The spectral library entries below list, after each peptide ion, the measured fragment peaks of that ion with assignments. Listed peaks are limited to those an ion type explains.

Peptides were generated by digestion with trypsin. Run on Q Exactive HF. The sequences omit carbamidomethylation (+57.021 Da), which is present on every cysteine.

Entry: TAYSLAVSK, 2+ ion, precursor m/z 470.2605
129.10 | 333 [y1-H2O]
130.09 | 55 [y1-NH3]
136.08 | 577 [imm(Y)]
145.10 | 943 [a2]
147.11 | 100 [y1]
173.09 | 444 [b2]
201.12 | 65 [internal SL]
216.13 | 46 [y2-H2O]
234.14 | 209 [y2]
251.10 | 81 [internal YS]
254.15 | 82 [internal SLA-H2O]
272.16 | 133 [internal SLA]
333.21 | 194 [y3]
346.18 | 82 [internal YSL-H2O]
364.19 | 41 [internal YSL]
371.23 | 52 [internal SLAV]
384.22 | 49 [y7^2]
404.25 | 188 [y4]
461.26 | 48 [p-H2O^2]
517.33 | 208 [y5]
604.37 | 579 [y6]
688.36 | 59 [b7-H2O]
749.42 | 64 [y7-H2O]
767.43 | 999 [y7]
838.46 | 155 [y8]
Certainty: confident

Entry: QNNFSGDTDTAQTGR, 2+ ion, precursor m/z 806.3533
120.08 | 40 [imm(F)]
175.12 | 24 [y1]
225.10 | 91 [b2-H2O]
226.08 | 178 [b2-NH3]
229.09 | 26 [internal NN]
232.14 | 111 [y2]
234.12 | 48 [internal NF-CO]
243.11 | 193 [b2]
262.12 | 30 [internal NF]
333.19 | 205 [y3]
339.14 | 59 [b3-H2O]
340.13 | 419 [b3-NH3]
357.15 | 155 [b3]
376.16 | 24 [internal NNF]
444.22 | 28 [y4-NH3]
461.25 | 150 [y4]
476.23 | 36 [a4]
486.21 | 67 [b4-H2O]
487.19 | 145 [b4-NH3]
504.22 | 68 [b4]
532.28 | 130 [y5]
573.24 | 26 [b5-H2O]
574.22 | 93 [b5-NH3]
619.28 | 26 [y12-H2O^2]
628.28 | 37 [y12^2]
633.33 | 320 [y6]
745.29 | 46 [b7-H2O]
748.36 | 148 [y7]
797.35 | 993 [p-H2O^2]
849.41 | 356 [y8]
961.37 | 33 [b9-H2O]
964.43 | 205 [y9]
1003.45 | 55 [y10-H2O]
1021.45 | 630 [y10]
1090.48 | 95 [y11-H2O]
1108.49 | 999 [y11]
1237.55 | 36 [y12-H2O]
1255.55 | 284 [y12]
1352.58 | 35 [y13-NH3]
1369.60 | 261 [y13]
1483.65 | 33 [y14]
Certainty: confident

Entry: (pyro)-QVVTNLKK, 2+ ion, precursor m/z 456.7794
129.10 | 514 [y1-H2O]
130.09 | 220 [y1-NH3]
147.11 | 297 [y1]
173.13 | 80 [internal VT-CO]
183.11 | 350 [a2]
193.10 | 73 [b2-H2O]
201.12 | 119 [internal VT]
211.11 | 72 [b2]
216.10 | 105 [internal TN]
242.19 | 90 [internal LK]
275.21 | 150 [y2]
282.18 | 95 [a3]
302.19 | 160 [y5^2]
310.18 | 145 [b3]
329.18 | 73 [internal TNL]
351.73 | 335 [y6^2]
388.29 | 103 [y3]
411.22 | 160 [b4]
447.77 | 61 [p-H2O^2]
448.26 | 59 [p-NH3^2]
485.31 | 64 [y4-NH3]
502.33 | 304 [y4]
507.26 | 60 [b5-H2O]
586.36 | 80 [y5-NH3]
603.38 | 999 [y5]
638.35 | 81 [b6]
702.45 | 294 [y6]
Certainty: confident